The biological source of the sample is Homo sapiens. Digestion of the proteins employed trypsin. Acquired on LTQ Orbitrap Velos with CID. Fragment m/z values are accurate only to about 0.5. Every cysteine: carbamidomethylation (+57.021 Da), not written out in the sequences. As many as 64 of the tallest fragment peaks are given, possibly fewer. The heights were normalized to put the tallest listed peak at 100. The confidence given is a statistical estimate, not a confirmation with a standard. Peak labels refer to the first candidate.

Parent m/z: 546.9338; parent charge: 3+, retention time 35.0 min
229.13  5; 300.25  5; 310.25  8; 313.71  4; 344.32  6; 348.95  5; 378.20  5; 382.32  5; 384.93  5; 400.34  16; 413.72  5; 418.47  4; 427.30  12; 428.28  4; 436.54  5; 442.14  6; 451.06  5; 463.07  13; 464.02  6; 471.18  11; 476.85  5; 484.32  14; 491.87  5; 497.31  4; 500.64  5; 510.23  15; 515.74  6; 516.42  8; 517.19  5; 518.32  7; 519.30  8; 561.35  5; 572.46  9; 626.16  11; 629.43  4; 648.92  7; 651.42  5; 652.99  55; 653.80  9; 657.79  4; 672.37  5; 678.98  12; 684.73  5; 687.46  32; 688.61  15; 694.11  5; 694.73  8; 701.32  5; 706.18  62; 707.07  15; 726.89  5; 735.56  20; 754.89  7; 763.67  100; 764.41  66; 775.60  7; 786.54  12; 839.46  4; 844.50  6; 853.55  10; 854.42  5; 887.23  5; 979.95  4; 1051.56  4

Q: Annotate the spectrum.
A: 229.13 = b2; 310.25 = y2; 344.32 = y5(2+); 400.34 = a4; 427.30 = b8(2+); 471.18 = y8(2+) or y12(3+); 476.85 = b9(2+); 572.46 = y4; 687.46 = y5; 688.61 = y5 iso1; 706.18 = y12(2+); 763.67 = y13(2+); 786.54 = y6; 853.55 = b8; 854.42 = b8 iso1; 1051.56 = y9

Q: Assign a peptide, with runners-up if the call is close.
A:
  LDKACE[Dehydrated]PGVDYVYK: probable, 85%

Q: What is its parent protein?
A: Complement C3 (C3, P01024), residues 1533 to 1546 (shared; other genes: 1).

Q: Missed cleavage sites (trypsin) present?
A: 1, namely after K3.